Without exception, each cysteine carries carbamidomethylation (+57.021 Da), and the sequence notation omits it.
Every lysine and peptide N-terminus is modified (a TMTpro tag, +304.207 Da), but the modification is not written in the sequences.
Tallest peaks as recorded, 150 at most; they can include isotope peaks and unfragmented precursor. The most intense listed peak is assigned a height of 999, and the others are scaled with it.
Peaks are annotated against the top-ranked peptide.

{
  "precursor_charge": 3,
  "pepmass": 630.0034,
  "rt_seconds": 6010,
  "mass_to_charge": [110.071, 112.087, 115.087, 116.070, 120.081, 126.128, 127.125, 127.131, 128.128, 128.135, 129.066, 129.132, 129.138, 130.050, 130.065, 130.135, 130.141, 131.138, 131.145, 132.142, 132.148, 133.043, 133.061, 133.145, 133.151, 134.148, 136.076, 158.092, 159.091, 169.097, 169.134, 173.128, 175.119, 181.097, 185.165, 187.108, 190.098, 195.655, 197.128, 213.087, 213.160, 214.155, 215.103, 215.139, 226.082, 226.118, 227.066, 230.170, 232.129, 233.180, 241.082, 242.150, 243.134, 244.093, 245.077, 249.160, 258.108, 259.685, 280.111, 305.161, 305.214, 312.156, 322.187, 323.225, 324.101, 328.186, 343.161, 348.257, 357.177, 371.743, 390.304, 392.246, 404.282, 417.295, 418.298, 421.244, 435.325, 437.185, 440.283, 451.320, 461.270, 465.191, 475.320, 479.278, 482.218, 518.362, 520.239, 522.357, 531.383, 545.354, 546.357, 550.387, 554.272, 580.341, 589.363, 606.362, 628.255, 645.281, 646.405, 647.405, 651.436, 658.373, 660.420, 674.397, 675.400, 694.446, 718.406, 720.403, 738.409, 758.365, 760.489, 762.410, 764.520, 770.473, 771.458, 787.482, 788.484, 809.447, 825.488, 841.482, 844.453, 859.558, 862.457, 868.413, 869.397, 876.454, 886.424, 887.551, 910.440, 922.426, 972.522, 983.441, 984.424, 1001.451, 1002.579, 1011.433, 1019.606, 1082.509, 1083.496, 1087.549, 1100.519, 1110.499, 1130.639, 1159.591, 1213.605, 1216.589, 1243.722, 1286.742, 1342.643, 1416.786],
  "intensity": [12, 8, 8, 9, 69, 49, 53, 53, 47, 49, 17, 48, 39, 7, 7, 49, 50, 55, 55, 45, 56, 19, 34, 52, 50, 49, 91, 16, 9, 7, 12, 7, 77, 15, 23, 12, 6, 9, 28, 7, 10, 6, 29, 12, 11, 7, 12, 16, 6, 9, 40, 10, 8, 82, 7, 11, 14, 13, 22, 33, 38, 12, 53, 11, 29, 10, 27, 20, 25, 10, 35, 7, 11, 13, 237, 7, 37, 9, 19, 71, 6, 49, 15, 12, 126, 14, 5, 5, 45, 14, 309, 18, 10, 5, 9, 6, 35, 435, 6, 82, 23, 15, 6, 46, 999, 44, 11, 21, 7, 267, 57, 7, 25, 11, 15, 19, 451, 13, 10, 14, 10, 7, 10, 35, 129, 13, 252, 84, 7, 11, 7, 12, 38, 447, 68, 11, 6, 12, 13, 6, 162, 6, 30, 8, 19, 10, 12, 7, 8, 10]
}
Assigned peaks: 175.119 y1 +R, 322.187 y2 +F, 482.218 y3 +C, 645.281 y4 +Y, 758.365 y5 +L, 886.424 y6 +Q, 1001.451 y7 +D, 1100.519 y8 +V, 1213.605 y9 +L, 1342.643 y10 +E, 418.298 b1 +L, 546.357 b2 +Q, 675.400 b3 +E, 788.484 b4 +L, 887.551 b5 +V, 1002.579 b6 +D, 1130.639 b7 +Q, 1243.722 b8 +L, 158.092 y1-NH3, 305.161 y2-NH3, 465.191 y3-NH3, 628.255 y4-NH3, 869.397 y6-NH3, 983.441 y7-H2O, 984.424 y7-NH3, 1082.509 y8-H2O, 1083.496 y8-NH3, 658.373 b3-NH3, 770.473 b4-H2O, 771.458 b4-NH3, 390.304 a1, 518.362 a2, 647.405 a3, 760.489 a4, 859.558 a5, 185.165 internal-LV-CO, 187.108 internal-VD-CO, 213.160 internal-LV, 214.155 internal-QL-CO, 215.103 internal-VD, 215.139 internal-EL-CO, 242.150 internal-QL, 243.134 internal-EL, 244.093 internal-DQ, 258.108 internal-QE, 324.101 internal-YC, 328.186 internal-LVD, 343.161 internal-VDQ, 357.177 internal-DQL, 437.185 internal-LYC, 520.239 internal-DQLY, 112.087 Imm-R-NH3, 120.081 Imm-F, 133.043 Imm-C(cam), 136.076 Imm-Y, 305.214 whole tag, 126.128 reporter ion, 127.125 reporter ion, 127.131 reporter ion, 128.128 reporter ion, 128.135 reporter ion, 129.132 reporter ion, 129.138 reporter ion, 130.135 reporter ion, 130.141 reporter ion, 131.138 reporter ion, 131.145 reporter ion, 132.142 reporter ion, 132.148 reporter ion, 133.145 reporter ion, 133.151 reporter ion, 134.148 reporter ion
Candidates: {"LQELVDQLYCFR": "99%"}
Chemical formula: C79[13C]7H135N19[15N]2O24S
Mass error: -0.1 ppm
Cleavages seen: 11 of 11
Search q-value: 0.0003
From protein: Tetratricopeptide repeat protein 5 (Ttc5, Q5BK48)
Position in protein: 16-27
Neutral mass: 1886.988 Da
Residues whose order the peaks leave open: none

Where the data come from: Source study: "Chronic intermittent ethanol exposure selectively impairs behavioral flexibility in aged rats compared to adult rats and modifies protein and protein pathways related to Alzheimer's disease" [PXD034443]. Organism: Rattus norvegicus. The sample was digested using trypsin. Source instrument: Q Exactive HF.